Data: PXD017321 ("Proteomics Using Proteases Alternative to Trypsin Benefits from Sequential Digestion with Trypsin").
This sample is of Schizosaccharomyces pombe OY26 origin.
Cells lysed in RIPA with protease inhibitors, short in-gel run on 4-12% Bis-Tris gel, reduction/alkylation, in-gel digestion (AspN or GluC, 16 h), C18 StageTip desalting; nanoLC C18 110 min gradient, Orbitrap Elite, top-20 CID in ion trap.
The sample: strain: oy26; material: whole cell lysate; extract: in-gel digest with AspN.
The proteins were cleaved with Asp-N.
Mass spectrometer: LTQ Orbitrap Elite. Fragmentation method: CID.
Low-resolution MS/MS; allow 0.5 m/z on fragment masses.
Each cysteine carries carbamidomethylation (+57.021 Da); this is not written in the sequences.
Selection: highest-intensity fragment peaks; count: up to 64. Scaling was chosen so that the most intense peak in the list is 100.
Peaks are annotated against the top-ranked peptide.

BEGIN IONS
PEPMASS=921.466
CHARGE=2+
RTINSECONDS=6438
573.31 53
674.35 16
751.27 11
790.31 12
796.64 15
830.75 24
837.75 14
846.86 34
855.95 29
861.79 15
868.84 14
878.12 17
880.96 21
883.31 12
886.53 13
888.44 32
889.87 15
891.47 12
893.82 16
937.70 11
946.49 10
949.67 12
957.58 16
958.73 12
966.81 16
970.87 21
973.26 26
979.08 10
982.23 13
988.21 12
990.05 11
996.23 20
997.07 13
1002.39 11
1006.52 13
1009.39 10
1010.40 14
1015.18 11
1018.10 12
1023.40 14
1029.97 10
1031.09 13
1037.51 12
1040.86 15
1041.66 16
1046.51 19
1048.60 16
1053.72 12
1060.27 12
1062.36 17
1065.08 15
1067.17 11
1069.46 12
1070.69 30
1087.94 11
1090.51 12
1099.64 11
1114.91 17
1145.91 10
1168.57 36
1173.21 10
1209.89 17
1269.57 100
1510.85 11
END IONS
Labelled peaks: 573.31: y6 | 674.35: y7 | 1046.51: y10 | 883.31: b7 | 1168.57: b9 | 1269.57: b10 | 1510.85: b13
Leading candidate: DIIQYYSERTPGSSLI
P(correct): 99%
Elemental formula: C82H128N20O28; Calculated monoisotopic mass: 1840.9207 Da; Explained intensity: 22%; Cleavages seen: 5 of 15; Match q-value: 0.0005; Precursor neutral mass: 1840.917 Da; Order taken from the database: D1-Y6, E8-R9, P11-S13, S14-I16